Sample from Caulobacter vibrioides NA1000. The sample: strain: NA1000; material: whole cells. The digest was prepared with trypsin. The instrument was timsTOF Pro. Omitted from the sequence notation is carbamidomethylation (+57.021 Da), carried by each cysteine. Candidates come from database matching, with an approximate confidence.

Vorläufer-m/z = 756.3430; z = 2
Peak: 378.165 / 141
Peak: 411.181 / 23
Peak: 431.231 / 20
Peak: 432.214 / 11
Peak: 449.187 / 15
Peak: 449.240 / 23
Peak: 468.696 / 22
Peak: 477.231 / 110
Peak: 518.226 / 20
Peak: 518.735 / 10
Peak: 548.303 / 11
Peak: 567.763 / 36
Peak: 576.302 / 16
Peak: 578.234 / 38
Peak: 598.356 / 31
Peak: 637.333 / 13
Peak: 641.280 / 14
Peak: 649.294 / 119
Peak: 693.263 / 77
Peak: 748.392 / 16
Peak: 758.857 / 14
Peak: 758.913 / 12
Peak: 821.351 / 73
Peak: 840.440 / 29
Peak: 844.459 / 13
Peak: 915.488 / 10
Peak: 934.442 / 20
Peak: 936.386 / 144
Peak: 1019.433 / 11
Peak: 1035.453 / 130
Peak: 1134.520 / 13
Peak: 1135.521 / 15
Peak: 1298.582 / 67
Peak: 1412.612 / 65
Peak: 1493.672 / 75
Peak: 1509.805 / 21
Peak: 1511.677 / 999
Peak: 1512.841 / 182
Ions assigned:
  378.165 b(3)
  411.181 y(6)++
  449.187 y(3)
  449.240 a(4)
  468.696 y(7)++
  477.231 b(4)
  518.226 y(8)++
  567.763 y(9)++
  576.302 b(5)
  578.234 y(4)
  649.294 y(10)++
  693.263 y(5)
  821.351 y(6)
  934.442 b(8)
  936.386 y(7)
  1035.453 y(8)
  1134.520 y(9)
  1135.521 y(9) iso1
  1412.612 y(11)
  1511.677 precursor
Interpretation: VDYVVDKDECNR (confident)
Mods: only the fixed ones | Elemental formula: C62H98N18O24S | Precursor mass error: -0.5 ppm | Source protein: acetyl-CoA C-acyltransferase (CCNA_03575, A0A0H3CFB3) | Location: 212-223 | Precursor neutral mass: 1510.671 Da | Specificity: one end was not made by the enzyme | Order taken from the database: C10-R12